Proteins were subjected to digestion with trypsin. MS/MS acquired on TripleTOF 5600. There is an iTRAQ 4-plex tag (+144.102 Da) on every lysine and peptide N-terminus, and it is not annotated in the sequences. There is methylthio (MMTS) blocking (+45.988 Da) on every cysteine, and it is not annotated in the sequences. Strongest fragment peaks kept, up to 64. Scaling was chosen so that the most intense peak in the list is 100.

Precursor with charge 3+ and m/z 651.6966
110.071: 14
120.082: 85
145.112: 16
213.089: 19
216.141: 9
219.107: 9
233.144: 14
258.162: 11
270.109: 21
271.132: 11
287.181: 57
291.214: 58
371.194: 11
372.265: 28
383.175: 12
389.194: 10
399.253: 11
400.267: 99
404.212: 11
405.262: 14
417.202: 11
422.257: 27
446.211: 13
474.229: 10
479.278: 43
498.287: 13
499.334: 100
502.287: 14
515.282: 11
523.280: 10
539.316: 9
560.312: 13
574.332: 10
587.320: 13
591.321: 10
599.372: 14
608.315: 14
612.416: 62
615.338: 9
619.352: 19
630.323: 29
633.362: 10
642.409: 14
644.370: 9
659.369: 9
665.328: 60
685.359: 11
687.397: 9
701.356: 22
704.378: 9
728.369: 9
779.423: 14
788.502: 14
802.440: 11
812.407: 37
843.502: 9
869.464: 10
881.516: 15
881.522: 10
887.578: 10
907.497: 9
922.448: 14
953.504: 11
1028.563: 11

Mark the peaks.
y1+ (291.21), y2+ (422.26), y3+ (479.28), y4+ (608.32), y5+ (665.33), y6+ (812.41), y15++ (869.46), b2+ (287.18), b3+ (400.27), b4+ (499.33), b5+ (612.42), b8+ (881.52), y7-H2O+ (907.50), PDG internal (270.11), immonium F (120.08)

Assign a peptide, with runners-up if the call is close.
{"AAIVLPDGFLFGEGMK": 0.99}